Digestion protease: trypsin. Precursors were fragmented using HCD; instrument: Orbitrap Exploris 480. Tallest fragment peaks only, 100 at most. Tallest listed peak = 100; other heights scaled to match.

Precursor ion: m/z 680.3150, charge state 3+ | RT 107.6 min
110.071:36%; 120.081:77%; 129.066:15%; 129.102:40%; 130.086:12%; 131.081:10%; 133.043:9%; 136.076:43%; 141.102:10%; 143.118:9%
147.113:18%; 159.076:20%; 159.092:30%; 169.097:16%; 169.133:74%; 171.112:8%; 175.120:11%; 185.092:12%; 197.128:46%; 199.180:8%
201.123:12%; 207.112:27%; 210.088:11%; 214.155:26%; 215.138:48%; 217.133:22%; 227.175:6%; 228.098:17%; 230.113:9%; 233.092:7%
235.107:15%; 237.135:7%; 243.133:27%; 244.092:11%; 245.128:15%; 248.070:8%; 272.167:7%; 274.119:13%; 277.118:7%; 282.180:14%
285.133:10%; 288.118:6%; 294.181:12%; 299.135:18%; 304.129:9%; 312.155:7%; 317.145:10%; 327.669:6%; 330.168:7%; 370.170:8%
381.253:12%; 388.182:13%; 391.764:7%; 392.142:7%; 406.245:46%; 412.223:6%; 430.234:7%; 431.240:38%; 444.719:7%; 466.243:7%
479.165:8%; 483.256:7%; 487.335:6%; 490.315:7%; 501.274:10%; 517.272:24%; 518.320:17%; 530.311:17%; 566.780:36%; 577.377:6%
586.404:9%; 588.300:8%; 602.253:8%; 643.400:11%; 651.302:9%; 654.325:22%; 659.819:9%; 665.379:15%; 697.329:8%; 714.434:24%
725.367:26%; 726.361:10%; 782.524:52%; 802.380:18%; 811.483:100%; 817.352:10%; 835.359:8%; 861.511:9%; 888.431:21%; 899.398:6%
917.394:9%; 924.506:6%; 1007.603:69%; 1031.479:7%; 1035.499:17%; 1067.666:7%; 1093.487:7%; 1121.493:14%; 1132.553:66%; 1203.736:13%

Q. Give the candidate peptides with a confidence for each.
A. LESFEDWPFYAHGTSPR
Assignment confidence: 0.99

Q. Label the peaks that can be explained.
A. imm F 120.081 | y10 1132.553 | a2 215.138 | imm Y 136.076 | imm H 110.071 | y10++ 566.780 | imm W 159.092 | b2 243.133 | y7 725.367 | y5 517.272 | y6 654.325 | y8 888.431 | y9 1035.499 | y1 175.120 | y11-NH3++ 651.302 | y11++ 659.819 | b3-H2O 312.155 | b3 330.168 | internal FED 392.142 | y8++ 444.719 | y6++ 327.669
Likely co-fragmented peptide: ASSAALSC[+57.0215]SPVPVPAIVHFK [z=3] - y1 147.113 | b2 159.076 | y2 294.181 | b4 317.145 | b5 388.182 | y3 431.240 | y4 530.311 | b7 588.300 | y6 714.434 | y7 811.483 | b9 835.359 | y9 1007.603 | b11 1031.479